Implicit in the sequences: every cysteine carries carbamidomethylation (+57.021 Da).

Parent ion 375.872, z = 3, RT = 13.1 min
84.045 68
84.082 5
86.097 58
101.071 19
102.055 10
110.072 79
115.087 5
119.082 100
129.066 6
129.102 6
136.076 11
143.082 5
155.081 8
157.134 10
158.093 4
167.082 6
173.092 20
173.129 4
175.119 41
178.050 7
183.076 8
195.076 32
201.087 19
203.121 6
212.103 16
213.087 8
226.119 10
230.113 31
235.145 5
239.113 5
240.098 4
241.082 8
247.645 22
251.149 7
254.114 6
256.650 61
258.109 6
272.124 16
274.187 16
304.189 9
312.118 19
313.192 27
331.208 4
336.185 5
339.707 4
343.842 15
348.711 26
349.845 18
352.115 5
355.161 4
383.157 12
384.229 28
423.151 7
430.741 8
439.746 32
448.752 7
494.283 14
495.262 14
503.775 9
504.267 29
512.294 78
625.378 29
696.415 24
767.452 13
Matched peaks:
ion	m/z
y1	175.12
y2	274.19
y4	512.29
y4^2	256.65
y5	625.38
y5^2	313.19
y6	696.42
y6^2	348.71
y7	767.45
y7^2	384.23
y8^2	448.75
b2	230.11
y1-NH3	158.09
y4-H2O	494.28
y4-NH3	495.26
y4-H2O^2	247.65
y5-H2O^2	304.19
y6-H2O^2	339.71
y8-H2O^2	439.75
y9-H2O^2	503.78
y9-NH3^2	504.27
b2-H2O	212.10
b2-NH3	213.09
int(AA-CO)	115.09
int(AA)	143.08
int(EA-CO)	173.09
int(EA-H2O)	183.08
int(EA)	201.09
int(HT)	239.11
int(QE-H2O)	240.10
int(LH)	251.15
int(EAA-H2O)	254.11
int(QE)	258.11
int(EAA)	272.12
imm(E-H2O)	84.05
imm(L/I)	86.10
imm(Q)	101.07
imm(E)	102.06
imm(H)	110.07
Rank 1: TQEAALHTVR (confidence 99%)
Theoretical neutral mass: 1124.5938 Da; Backbone bonds with an ion: 7 of 9; From protein: Protein arginine N-methyltransferase domain-containing protein (MXAN_4412, Q1D440); Location: 76-85; Neutral mass: 1124.594 Da; Order not shown by the fragments: T1-Q2, H7-T8

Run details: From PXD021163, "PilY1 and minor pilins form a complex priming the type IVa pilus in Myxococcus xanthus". Organism of origin: Myxococcus xanthus DK 1622. Recorded for this sample: strain: DK1622 derivative. Proteins were digested with trypsin. Acquisition instrument: Q Exactive.